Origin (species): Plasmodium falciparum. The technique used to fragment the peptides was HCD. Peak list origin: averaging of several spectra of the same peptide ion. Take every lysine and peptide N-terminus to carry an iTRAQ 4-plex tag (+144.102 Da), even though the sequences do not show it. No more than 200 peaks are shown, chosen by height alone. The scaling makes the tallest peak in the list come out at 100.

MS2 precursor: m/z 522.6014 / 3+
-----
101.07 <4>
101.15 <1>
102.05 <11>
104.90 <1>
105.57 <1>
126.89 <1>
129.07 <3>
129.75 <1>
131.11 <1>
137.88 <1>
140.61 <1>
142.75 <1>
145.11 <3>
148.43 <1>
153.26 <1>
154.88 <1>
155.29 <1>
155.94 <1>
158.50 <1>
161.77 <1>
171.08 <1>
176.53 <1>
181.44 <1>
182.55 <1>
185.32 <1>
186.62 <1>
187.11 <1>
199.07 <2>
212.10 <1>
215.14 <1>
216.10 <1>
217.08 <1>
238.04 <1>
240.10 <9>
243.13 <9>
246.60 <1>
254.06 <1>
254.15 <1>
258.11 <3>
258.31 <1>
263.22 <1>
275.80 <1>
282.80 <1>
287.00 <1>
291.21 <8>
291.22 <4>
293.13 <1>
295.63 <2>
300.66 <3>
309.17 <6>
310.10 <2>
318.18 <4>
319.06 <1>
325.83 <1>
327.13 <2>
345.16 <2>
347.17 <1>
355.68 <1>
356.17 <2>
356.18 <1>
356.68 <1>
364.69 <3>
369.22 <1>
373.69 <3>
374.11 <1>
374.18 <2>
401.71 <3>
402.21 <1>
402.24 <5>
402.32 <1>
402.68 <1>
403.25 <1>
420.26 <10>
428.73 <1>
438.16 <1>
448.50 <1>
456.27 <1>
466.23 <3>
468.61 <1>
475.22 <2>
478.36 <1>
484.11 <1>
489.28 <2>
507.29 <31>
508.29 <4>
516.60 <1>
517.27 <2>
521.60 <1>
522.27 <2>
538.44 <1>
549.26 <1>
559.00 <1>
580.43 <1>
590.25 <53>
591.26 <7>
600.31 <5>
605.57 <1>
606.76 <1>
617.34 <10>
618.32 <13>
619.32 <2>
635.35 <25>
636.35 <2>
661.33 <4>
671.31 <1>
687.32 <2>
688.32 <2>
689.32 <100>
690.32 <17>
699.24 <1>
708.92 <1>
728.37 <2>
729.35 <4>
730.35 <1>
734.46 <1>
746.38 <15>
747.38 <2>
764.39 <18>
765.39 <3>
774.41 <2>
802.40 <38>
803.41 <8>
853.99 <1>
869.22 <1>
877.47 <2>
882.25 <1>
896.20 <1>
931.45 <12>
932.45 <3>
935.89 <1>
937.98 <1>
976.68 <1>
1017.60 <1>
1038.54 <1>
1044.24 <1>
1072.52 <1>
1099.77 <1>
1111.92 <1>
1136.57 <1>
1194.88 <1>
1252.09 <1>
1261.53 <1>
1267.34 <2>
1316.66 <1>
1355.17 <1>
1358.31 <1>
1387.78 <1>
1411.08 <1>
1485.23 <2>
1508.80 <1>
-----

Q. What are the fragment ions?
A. {"291.21": "y_1", "420.26": "y_2", "507.29": "y_3", "254.15": "y_3²⁺", "635.35": "y_4", "318.18": "y_4²⁺", "764.39": "y_5", "877.47": "y_6", "475.22": "b_3", "590.25": "b_4", "689.32": "b_5", "802.40": "b_6", "931.45": "b_7", "402.24": "y_2-H2O", "489.28": "y_3-H2O", "617.34": "y_4-H2O", "618.32": "y_4-NH3", "309.17": "y_4-H2O²⁺", "746.38": "y_5-H2O", "373.69": "y_5-H2O²⁺", "374.18": "y_5-NH3²⁺", "671.31": "b_5-H2O", "661.33": "a_5", "774.41": "a_6", "516.60": "parent-H2O³⁺", "199.07": "SE-H2O internal", "215.14": "LE-CO internal", "216.10": "QS internal", "217.08": "SE internal", "240.10": "EQ-H2O internal", "243.13": "LE internal", "258.11": "EQ internal", "101.07": "imm Q", "102.05": "imm E", "145.11": "intact tag", "403.25": "y_2-H2O 13C", "508.29": "y_3 13C", "591.26": "b_4 13C", "619.32": "y_4-NH3 13C", "636.35": "y_4 13C", "690.32": "b_5 13C", "747.38": "y_5-H2O 13C", "765.39": "y_5 13C", "803.41": "b_6 13C", "932.45": "b_7 13C"}

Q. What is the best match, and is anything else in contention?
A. NSEDVLEQSEK
Confidence: firm, 99%

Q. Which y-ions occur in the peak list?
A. y1, y2, y3, y4, y5 and y6.